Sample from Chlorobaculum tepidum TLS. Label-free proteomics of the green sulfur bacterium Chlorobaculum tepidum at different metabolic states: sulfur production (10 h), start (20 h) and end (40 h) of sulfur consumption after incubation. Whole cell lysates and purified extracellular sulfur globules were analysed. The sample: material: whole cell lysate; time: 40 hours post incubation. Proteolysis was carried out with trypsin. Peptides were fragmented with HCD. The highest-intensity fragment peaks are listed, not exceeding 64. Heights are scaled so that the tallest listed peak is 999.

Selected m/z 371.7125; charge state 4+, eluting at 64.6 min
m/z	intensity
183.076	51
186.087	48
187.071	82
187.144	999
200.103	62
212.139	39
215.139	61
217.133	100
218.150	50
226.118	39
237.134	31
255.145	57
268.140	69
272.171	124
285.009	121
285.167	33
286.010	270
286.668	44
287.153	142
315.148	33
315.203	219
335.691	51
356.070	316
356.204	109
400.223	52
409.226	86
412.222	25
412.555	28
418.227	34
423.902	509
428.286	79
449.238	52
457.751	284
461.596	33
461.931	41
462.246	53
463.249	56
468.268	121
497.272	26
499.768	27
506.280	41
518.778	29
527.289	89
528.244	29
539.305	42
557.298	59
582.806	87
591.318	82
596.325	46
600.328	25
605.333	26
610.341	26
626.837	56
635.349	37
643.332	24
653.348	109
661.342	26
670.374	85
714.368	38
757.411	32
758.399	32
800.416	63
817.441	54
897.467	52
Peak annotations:
186.09,internal GGA
187.14,a2
200.10,internal AQ
215.14,b2
255.15,y2-17
272.17,y2
285.17,internal QR
335.69,y7(2+)
356.20,internal AQR
400.22,y11(3+)
409.23,y8(2+)
423.90,y12(3+)
449.24,y9-17(2+)
457.75,y9(2+)
461.60,y13(3+)
461.93,y13(3+) isotope
468.27,y4-17
527.29,y10-17(2+)
539.31,y5-17
591.32,y11-17(2+)
596.33,y6-17
626.84,y12-17(2+)
635.35,y12(2+)
653.35,y7-17
670.37,y7
800.42,y8-17
817.44,y8
897.47,y9-17
Top hit: TIAQRPFGGAGRPR, high, 99%
Chemical formula: C64H106N24O17; Monoisotopic mass: 1482.8168 Da; Intensity explained: 59%; Bonds covered: 7 of 13; From protein: succinate dehydrogenase (CT2042, Q8KAV9); Taxon: Chlorobaculum tepidum; Order not shown by the fragments: Q4-R5, G8-R12, P13-R14